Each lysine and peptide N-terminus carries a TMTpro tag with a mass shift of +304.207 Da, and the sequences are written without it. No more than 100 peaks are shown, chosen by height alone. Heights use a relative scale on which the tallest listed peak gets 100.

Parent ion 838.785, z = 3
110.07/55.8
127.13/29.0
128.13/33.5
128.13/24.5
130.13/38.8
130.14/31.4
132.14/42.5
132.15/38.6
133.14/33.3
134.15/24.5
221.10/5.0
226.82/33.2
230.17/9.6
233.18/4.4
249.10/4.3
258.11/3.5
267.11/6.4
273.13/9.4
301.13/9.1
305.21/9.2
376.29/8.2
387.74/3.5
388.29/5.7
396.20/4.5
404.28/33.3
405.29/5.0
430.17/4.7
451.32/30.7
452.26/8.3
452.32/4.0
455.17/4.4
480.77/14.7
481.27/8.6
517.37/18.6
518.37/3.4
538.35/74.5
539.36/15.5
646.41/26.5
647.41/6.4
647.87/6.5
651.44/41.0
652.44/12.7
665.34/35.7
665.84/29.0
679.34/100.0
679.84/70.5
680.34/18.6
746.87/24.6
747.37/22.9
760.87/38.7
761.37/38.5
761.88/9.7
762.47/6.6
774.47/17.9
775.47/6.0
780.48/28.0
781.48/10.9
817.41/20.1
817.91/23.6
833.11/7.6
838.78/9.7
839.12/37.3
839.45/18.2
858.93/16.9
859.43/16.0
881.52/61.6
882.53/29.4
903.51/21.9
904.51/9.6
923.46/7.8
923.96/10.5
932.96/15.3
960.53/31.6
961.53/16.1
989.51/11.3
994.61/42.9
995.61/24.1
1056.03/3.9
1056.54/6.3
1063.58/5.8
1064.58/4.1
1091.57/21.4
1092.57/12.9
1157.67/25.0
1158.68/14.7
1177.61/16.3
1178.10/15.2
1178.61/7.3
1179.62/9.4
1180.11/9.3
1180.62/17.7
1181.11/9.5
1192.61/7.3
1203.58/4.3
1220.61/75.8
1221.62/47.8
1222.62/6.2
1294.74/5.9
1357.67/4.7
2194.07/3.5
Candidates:
1. VLEQEGMEHYLTEISK, 99%
Chemical formula: C99[13C]14H182N22[15N]4O35S | Monoisotopic mass: 2513.3333 Da | Cleavages seen: 15 of 15 | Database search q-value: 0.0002 | Protein's organism: Bdellovibrio bacteriovorus
Fragment ions: 110.07 is imm(H) | 127.13 is reporter ion | 128.13 is reporter ion | 128.13 is reporter ion | 130.13 is reporter ion | 130.14 is reporter ion | 132.14 is reporter ion | 132.15 is reporter ion | 133.14 is reporter ion | 134.15 is reporter ion | 249.10 is internal-EH-H2O | 258.11 is internal-EQ | 267.11 is internal-EH | 273.13 is internal-HY-CO | 301.13 is internal-HY | 305.21 is whole tag | 376.29 is a(1)+ | 404.28 is b(1)+ | 405.29 is b(1)+ isotope | 430.17 is internal-EHY | 451.32 is y(1)+ | 452.32 is y(1)+ isotope | 455.17 is internal-GMEH | 517.37 is b(2)+ | 518.37 is b(2)+ isotope | 538.35 is y(2)+ | 539.36 is y(2)+ isotope | 646.41 is b(3)+ | 647.41 is b(3)+ isotope | 647.87 is y(8)++ | 651.44 is y(3)+ | 652.44 is y(3)+ isotope | 679.34 is b(9)++ | 679.84 is b(9)++ isotope | 680.34 is b(9)++ 2nd isotope | 760.87 is b(10)++ | 761.37 is b(10)++ isotope | 761.88 is b(10)++ 2nd isotope | 762.47 is y(4)-H2O+ | 774.47 is b(4)+ | 775.47 is b(4)+ isotope | 780.48 is y(4)+ | 781.48 is y(4)+ isotope | 817.41 is b(11)++ | 817.91 is b(11)++ isotope | 833.11 is parent-NH3+++ | 838.78 is parent+++ | 858.93 is b(12)-H2O++ | 859.43 is b(12)-H2O++ isotope | 881.52 is y(5)+ | 882.53 is y(5)+ isotope | 903.51 is b(5)+ | 904.51 is b(5)+ isotope | 923.46 is b(13)-H2O++ | 923.96 is b(13)-H2O++ isotope | 960.53 is b(6)+ | 961.53 is b(6)+ isotope | 994.61 is y(6)+ | 995.61 is y(6)+ isotope | 1056.03 is y(15)++ | 1056.54 is y(15)++ isotope | 1063.58 is a(7)+ | 1064.58 is a(7)+ isotope | 1091.57 is b(7)+ | 1092.57 is b(7)+ isotope | 1157.67 is y(7)+ | 1158.68 is y(7)+ isotope | 1192.61 is a(8)+ | 1203.58 is b(8)-NH3+ | 1220.61 is b(8)+ | 1221.62 is b(8)+ isotope | 1222.62 is b(8)+ 2nd isotope | 1294.74 is y(8)+ | 1357.67 is b(9)+

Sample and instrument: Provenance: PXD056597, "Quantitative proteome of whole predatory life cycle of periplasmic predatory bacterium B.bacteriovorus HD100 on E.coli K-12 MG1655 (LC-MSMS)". Taxonomy: Bdellovibrio bacteriovorus HD100. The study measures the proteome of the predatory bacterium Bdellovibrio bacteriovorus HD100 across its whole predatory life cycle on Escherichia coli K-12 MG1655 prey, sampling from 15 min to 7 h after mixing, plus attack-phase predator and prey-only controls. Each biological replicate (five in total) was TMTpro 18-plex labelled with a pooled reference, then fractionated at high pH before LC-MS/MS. Sample conditions: strain: HD100 and K-12 MG1655; material: cell pellet; genotype: wild type; medium: Ca/HEPES buffer. The sample was digested using trypsin. Mass spectrometer: Orbitrap Fusion Lumos.